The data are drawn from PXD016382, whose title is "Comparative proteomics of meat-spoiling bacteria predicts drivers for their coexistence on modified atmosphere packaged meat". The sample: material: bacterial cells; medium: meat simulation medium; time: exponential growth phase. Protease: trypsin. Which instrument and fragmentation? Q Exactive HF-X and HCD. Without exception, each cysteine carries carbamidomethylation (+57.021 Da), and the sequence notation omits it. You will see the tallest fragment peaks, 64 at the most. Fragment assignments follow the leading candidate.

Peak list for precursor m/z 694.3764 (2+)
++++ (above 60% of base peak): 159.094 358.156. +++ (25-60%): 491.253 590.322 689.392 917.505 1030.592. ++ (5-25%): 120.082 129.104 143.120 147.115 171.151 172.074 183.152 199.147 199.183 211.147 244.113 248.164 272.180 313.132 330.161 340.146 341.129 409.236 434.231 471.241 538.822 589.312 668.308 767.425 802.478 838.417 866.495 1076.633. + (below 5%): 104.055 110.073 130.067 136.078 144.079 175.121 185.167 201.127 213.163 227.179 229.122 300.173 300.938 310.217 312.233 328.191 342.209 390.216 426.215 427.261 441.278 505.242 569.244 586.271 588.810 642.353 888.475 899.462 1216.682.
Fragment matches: y1 +K at 147.115, y2 +T at 248.164, y4 +GE at 434.231, y5 +G at 491.253, y6 +V at 590.322, y7 +V at 689.392, y8 +I at 802.478, y9 +D at 917.505, y10 +I at 1030.592, y11 +W at 1216.682, b2 +NG at 172.074, b3 +W at 358.156, b4 +I at 471.241, b5 +D at 586.271, y1-H2O at 129.104, b3-H2O at 340.146, b3-NH3 at 341.129, b5-NH3 at 569.244, a2 at 144.079, a3 at 330.161, internal-VV-CO at 171.151, internal-IV-CO at 185.167, internal-VV at 199.147, internal-ID-CO at 201.127, internal-IV at 213.163, internal-ID at 229.122, internal-GW at 244.113, internal-WI-CO at 272.180, internal-WI at 300.173, internal-IVV at 312.233, internal-DIV at 328.191, internal-IDI at 342.209, internal-DIVV at 427.261, internal-IDIV at 441.278, imm W at 159.094
Best candidate: NGWIDIVVGGETK (99%)
Mods: none
Calculated mass: 1386.7143 Da
Error: +17.2 ppm
Cleavages seen: 10 of 12
Source protein: Aspartyl/glutamyl-tRNA(Asn/Gln) amidotransferase subunit B (gatB, A0A1D2LXJ6)
Location: 102-114
Neutral mass: 1386.738 Da